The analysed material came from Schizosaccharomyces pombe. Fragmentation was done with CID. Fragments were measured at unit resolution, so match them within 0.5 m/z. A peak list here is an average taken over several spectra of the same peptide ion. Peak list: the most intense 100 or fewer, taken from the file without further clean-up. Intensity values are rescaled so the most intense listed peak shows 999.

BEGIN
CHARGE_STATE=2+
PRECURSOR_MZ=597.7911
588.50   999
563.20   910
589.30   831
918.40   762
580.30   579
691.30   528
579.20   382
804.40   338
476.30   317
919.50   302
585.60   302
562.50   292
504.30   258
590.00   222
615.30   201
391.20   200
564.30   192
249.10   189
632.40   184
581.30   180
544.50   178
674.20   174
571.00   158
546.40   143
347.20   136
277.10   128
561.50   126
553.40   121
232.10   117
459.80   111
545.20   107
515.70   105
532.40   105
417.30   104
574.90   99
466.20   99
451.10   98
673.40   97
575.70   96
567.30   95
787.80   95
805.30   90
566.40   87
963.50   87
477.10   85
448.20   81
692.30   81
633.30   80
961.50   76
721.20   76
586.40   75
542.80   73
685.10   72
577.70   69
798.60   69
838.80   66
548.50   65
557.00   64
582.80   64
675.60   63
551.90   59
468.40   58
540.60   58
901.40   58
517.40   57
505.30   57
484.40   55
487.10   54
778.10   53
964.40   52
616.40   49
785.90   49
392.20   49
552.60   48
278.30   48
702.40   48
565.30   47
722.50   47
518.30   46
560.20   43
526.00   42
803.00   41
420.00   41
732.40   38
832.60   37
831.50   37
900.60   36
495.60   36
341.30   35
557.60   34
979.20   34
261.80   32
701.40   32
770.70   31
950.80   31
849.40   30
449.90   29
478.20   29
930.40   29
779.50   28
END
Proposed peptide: LYNLQSEDGR [99%]
Modified residues: none
Molecular formula: C50H79N15O19
Calculated monoisotopic mass: 1193.5677 Da
Cleavages seen: 7 of 9
Protein: SWI/SNF chromatin-remodeling complex subunit snf22 (snf22, O94421)
Protein positions: 1529-1538
Order taken from the database: L1-Y2, G9-R10
Peaks accounted for:
mz,ion
232.10,y2
347.20,y3
476.30,y4
563.20,y5
691.30,y6
804.40,y7
918.40,y8
459.80,y8²⁺
277.10,b2
391.20,b3
504.30,b4
632.40,b5
963.50,b8
545.20,y5-H2O
901.40,y8-NH3
615.30,b5-NH3
701.40,b6-H2O
702.40,b6-NH3
831.50,b7-NH3
249.10,a2
588.50,precursor-H2O²⁺
392.20,b3 iso1
477.10,y4 iso1
505.30,b4 iso1
564.30,y5 iso1
616.40,b5-NH3 iso1
633.30,b5 iso1
692.30,y6 iso1
805.30,y7 iso1
919.50,y8 iso1
964.40,b8 iso1